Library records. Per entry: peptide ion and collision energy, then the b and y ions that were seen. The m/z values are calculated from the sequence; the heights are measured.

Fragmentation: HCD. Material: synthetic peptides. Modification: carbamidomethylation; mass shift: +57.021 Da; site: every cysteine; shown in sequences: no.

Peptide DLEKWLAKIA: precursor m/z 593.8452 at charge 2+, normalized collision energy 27
549.321 100 (b9++)
203.139 34 (y2)
856.456 34 (b7)
229.118 31 (b2)
984.551 22 (b8)
492.779 20 (b8++)
536.332 15 (y9++)
785.419 13 (b6)
358.161 11 (b3)
331.234 10 (y3)
701.434 10 (y6)
402.271 8 (y4)
479.790 8 (y8++)
672.335 7 (b5)
486.256 5 (b4)
829.529 5 (y7)
515.355 4 (y5)
958.572 4 (y8)
415.268 2 (y7++)

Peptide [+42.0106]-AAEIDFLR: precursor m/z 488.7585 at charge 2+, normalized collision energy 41
175.119 100 (y1)
435.271 92 (y3)
663.382 75 (y5)
550.298 64 (y4)
185.092 49 (b2)
288.203 31 (y2)
792.425 25 (y6)
863.462 16 (y7)
314.135 14 (b3)

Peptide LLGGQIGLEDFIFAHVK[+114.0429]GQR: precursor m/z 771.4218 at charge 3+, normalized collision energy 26
1043.545 100 (y18++)
865.952 86 (y14++)
922.494 36 (y15++)
227.175 19 (b2)
780.900 13 (y12++)
469.277 12 (b5)
1015.034 11 (y17++)
837.442 10 (y13++)
582.361 9 (b6)
838.464 6 (y6)
986.524 6 (y16++)
1056.570 6 (y8)
716.378 5 (y11++)
1100.087 5 (y19++)
284.197 4 (b3)
658.865 4 (y10++)
909.501 4 (y7)
602.337 3 (y4)
701.405 3 (y5)
341.218 2 (b4)
360.199 2 (y3)
528.789 2 (y8++)
175.119 1 (y1)
455.254 1 (y7++)
639.382 1 (b7)
1169.654 1 (y9)
1316.722 1 (y10)

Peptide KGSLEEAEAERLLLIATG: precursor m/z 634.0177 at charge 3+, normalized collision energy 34
770.422 100 (b14++)
713.880 49 (b13++)
826.965 38 (b15++)
177.087 32 (y2)
862.483 20 (b16++)
657.338 16 (b12++)
600.796 7 (b11++)
248.124 5 (y3)
515.282 3 (b5)
644.325 3 (b6)
715.362 3 (b7)
386.240 2 (b4)
844.405 2 (b8)
186.124 1 (b2)
915.442 1 (b9)

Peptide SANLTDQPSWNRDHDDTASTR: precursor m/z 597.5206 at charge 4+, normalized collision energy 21
743.669 100 (y19+++)
667.960 93 (y17+++)
705.654 37 (y18+++)
159.076 23 (b2)
634.277 20 (y16+++)
738.321 18 (b20+++)
273.119 13 (b3)
386.203 8 (b4)
553.249 8 (y14+++)
829.369 8 (y14++)
595.935 7 (y15+++)
767.348 3 (y20+++)
1001.436 3 (y17++)
487.251 2 (b5)
737.327 2 (y12++)
743.339 2 (b13++)
893.399 2 (y15++)
650.310 1 (y6)
950.912 1 (y16++)

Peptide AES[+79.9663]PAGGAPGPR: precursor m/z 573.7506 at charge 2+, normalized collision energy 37
611.326 100 (y7)
682.363 42 (y8)
779.416 38 (y9)
426.246 36 (y4)
390.212 16 (y9++)
554.305 15 (y6)
201.087 8 (b2)
368.085 8 (b3)
497.283 7 (y5)
329.193 3 (y3)
175.119 2 (y1)
272.172 2 (y2)

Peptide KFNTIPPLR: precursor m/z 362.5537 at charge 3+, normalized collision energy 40
482.309 100 (y4)
175.119 57 (y1)
385.256 48 (y3)
491.261 11 (b4)
288.203 8 (y2)
390.214 8 (b3)
241.658 7 (y4++)
276.171 7 (b2)
193.132 3 (y3++)